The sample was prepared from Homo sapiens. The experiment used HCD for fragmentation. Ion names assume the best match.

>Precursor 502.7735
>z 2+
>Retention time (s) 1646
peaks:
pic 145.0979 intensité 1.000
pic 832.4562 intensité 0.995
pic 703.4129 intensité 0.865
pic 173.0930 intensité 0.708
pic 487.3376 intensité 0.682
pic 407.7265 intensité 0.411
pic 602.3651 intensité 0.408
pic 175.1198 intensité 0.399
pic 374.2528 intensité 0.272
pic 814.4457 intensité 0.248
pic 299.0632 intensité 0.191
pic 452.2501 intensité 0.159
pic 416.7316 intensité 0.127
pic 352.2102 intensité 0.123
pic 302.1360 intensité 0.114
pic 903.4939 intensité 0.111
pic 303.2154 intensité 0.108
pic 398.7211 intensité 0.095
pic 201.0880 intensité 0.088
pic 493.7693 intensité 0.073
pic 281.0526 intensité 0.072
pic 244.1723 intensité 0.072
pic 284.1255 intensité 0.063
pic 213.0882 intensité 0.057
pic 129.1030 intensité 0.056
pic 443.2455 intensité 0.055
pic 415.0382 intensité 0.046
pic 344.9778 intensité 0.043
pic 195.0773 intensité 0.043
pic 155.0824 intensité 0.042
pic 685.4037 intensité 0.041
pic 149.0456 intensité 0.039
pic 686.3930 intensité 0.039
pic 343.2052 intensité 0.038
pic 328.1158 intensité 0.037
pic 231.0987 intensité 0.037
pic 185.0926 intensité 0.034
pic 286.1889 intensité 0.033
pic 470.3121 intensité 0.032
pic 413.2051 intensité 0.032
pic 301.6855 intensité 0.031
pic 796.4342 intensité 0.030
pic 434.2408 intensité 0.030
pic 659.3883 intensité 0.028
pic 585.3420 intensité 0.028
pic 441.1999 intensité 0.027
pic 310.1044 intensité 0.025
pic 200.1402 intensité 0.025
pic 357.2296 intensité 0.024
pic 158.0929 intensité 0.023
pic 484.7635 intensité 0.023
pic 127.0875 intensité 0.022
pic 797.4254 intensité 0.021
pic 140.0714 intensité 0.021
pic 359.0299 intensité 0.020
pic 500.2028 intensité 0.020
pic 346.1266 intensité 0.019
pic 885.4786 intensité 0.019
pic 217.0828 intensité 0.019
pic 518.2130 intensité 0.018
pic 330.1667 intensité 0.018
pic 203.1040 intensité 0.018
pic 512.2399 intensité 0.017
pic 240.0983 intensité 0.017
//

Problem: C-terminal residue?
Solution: Arginine, symbol R.

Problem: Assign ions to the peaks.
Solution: 175.1198 (y1 +R); 303.2154 (y2 +K); 374.2528 (y3 +A); 487.3376 (y4 +L); 244.1723 (y4^2); 602.3651 (y5 +D); 301.6855 (y5^2); 703.4129 (y6 +T); 352.2102 (y6^2); 832.4562 (y7 +E); 416.7316 (y7^2); 903.4939 (y8 +A); 452.2501 (y8^2); 173.0930 (b2 +TA); 302.1360 (b3 +E); 518.2130 (b5 +TD); 158.0929 (y1-NH3); 286.1889 (y2-NH3); 357.2296 (y3-NH3); 470.3121 (y4-NH3); 585.3420 (y5-NH3); 685.4037 (y6-H2O); 686.3930 (y6-NH3); 343.2052 (y6-H2O^2); 814.4457 (y7-H2O); 407.7265 (y7-H2O^2); 885.4786 (y8-H2O); 443.2455 (y8-H2O^2); 155.0824 (b2-H2O); 284.1255 (b3-H2O); 500.2028 (b5-H2O); 145.0979 (a2); 493.7693 (p-H2O^2); 200.1402 (internal-AK); 201.0880 (internal-AE); 203.1040 (internal-ET-CO); 213.0882 (internal-ET-H2O); 217.0828 (internal-TD); 231.0987 (internal-ET); 328.1158 (internal-ETD-H2O); 330.1667 (internal-TDL); 346.1266 (internal-ETD)

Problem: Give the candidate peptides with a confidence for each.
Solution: TAETDLAKR
Certainty: 99%